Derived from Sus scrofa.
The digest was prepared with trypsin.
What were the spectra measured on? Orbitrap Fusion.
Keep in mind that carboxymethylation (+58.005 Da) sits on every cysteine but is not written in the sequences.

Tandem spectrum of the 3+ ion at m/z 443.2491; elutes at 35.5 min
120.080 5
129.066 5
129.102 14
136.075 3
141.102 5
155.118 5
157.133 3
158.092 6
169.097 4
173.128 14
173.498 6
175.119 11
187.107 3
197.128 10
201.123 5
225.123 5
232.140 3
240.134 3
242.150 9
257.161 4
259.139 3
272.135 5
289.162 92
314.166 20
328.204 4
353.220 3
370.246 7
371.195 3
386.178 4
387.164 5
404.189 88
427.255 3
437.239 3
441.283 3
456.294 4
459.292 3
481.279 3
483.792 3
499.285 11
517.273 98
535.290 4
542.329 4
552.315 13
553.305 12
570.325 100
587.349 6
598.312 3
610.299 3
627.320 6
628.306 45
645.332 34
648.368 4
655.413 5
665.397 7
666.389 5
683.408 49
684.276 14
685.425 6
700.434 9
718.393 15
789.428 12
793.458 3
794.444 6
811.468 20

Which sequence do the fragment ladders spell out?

Since the precursor at m/z 443.2491 has charge 3+, its neutral mass is 1326.725 Da.

y ladder, read from the C-terminal end, beginning with water plus a proton (19.018):
y1 175.119: +156.101 = R
y2 232.140: +57.021 = G
y3 289.162: +57.022 = G
y4 404.189: +115.027 = D
y5 517.273: +113.084 = L/I
y6 645.332: +128.059 = Q
Final y -> MH+: 682.40 = a gap that this step does not resolve

b ladder as read from the N-terminus, with a proton (1.007) as the base:
b2 257.161: +256.154 = a gap (could be K + Q, in either order)
b3 370.246: +113.085 = L/I
b4 499.285: +129.039 = E
b5 570.325: +71.040 = A
b6 683.408: +113.083 = L/I
b7 811.468: +128.060 = Q

What the steps support is <gap 256.154>LEALQLDGGR; they leave the rest open. Leu and Ile weigh the same, so both are written L.

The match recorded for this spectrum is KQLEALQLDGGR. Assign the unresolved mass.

Gap 256.154 -> KQ (256.154)
Whole peptide: calculated 1326.726 Da, measured 1326.725.

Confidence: 99%
Peaks accounted for: y_1 175.12 | y_2 232.14 | y_3 289.16 | y_4 404.19 | y_5 517.27 | y_5²⁺ 259.14 | y_6 645.33 | b_2 257.16 | b_3 370.25 | b_4 499.29 | b_5 570.33 | b_6 683.41 | b_7 811.47 | y_1-NH3 158.09 | y_3-NH3 272.14 | y_4-H2O 386.18 | y_4-NH3 387.16 | y_6-H2O 627.32 | y_6-NH3 628.31 | y_6-H2O²⁺ 314.17 | y_7-NH3²⁺ 371.20 | b_2-NH3 240.13 | b_2-H2O²⁺ 120.08 | b_3-NH3 353.22 | b_4-H2O 481.28 | b_5-H2O 552.32 | b_6-H2O 665.40 | b_7-H2O 793.46 | b_7-NH3 794.44 | a_5 542.33 | a_6 655.41 | internal QL 242.15 | internal LEAL 427.26